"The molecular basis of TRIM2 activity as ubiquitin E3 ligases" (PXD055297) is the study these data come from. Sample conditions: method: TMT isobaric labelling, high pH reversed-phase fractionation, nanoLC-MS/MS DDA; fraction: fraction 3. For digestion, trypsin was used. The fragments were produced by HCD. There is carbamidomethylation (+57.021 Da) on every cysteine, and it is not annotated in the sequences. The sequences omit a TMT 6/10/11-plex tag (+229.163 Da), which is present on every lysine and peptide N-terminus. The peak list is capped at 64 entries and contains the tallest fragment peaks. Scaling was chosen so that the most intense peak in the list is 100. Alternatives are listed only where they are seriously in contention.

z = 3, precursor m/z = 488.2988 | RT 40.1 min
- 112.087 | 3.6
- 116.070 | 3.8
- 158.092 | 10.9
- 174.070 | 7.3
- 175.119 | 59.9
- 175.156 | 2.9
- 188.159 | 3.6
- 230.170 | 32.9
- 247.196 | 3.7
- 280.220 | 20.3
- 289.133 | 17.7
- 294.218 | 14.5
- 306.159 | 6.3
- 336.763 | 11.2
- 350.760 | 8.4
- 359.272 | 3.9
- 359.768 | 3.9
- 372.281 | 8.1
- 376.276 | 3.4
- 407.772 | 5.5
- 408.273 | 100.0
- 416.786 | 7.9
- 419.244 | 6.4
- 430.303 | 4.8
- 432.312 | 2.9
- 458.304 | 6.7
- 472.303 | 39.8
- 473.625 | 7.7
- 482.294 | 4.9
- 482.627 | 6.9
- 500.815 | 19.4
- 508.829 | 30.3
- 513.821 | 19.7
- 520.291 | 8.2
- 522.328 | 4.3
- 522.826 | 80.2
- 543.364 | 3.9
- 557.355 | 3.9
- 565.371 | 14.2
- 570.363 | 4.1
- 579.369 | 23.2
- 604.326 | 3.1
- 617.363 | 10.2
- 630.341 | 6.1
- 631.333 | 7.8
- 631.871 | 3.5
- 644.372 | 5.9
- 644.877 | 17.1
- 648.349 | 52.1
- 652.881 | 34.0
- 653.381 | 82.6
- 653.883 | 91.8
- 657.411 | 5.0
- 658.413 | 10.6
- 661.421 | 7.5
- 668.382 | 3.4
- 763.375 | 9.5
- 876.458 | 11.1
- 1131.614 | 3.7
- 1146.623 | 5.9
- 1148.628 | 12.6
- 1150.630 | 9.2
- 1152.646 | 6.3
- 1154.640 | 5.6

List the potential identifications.
- KLDQTIMR [0.99]

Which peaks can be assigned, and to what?
175.119  y(1)
306.159  y(2)
419.244  y(3)
520.291  y(4)
648.349  y(5)
763.375  y(6)
876.458  y(7)
294.218  b(1)²⁺
350.760  b(2)²⁺
408.273  b(3)²⁺
472.303  b(4)²⁺
522.826  b(5)²⁺
579.369  b(6)²⁺
158.092  y(1)-NH3
289.133  y(2)-NH3
630.341  y(5)-H2O
513.821  b(5)-H2O²⁺
570.363  b(6)-H2O²⁺
482.294  parent-H2O³⁺
482.627  parent-NH3³⁺
112.087  imm R-NH3
230.170  intact tag

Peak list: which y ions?
y1, y2, y3, y4, y5, y6 and y7.

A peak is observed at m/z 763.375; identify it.
The peak at m/z 763.375 is assigned to y(6), which represents the last 6 residues (DQTIMR), charge 1+.

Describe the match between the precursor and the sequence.
A theoretical m/z of 488.2987 puts the error at +0.2 ppm.